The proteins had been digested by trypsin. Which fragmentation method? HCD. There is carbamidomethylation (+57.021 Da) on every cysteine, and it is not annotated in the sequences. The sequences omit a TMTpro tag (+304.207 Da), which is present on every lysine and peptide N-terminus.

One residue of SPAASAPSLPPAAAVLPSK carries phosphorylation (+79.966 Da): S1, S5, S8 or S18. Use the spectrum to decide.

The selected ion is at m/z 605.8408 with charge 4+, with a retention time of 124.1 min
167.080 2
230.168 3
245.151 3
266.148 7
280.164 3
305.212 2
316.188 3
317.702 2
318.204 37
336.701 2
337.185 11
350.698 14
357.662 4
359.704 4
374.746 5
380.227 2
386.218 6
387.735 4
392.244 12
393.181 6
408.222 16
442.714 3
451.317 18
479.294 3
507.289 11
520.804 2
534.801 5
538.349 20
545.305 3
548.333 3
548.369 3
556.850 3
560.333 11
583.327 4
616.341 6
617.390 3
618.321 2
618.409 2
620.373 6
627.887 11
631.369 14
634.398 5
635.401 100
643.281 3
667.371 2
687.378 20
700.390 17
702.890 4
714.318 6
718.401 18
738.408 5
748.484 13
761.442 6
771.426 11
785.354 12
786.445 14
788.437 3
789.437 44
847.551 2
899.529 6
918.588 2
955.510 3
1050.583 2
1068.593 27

Ion(s) b5+ at 718.401 and b6+ at 789.437: match for S8, no match for S5. Fits S8, not S1: b4+ at 631.369, b5+ at 718.401 and b6+ at 789.437. Ion(s) y3++ at 318.204, y2+ at 538.349 and y3+ at 635.401: match for S8, no match for S18. The modification is assigned to S8: SPAASAPS[+79.9663]LPPAAAVLPSK.

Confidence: 99%
Identified fragments:
266.148: int(PPA)
305.212: intact tag
318.204: y3++
337.185: int(PPAA)
374.746: y4++
392.244: b1+
408.222: int(PPAAA)
451.317: y1+
507.289: int(PPAAAV)
538.349: y2+
560.333: b3+
617.390: y3-H2O+
627.887: y10++
631.369: b4+
635.401: y3+
643.281: int(PS[+79.9663]LPPA)
700.390: b5-H2O+
718.401: b5+
748.484: y4+
761.442: a6+
771.426: b6-H2O+
789.437: b6+
847.551: y5+
918.588: y6+
955.510: b8-H3PO4+
1068.593: b9-H3PO4+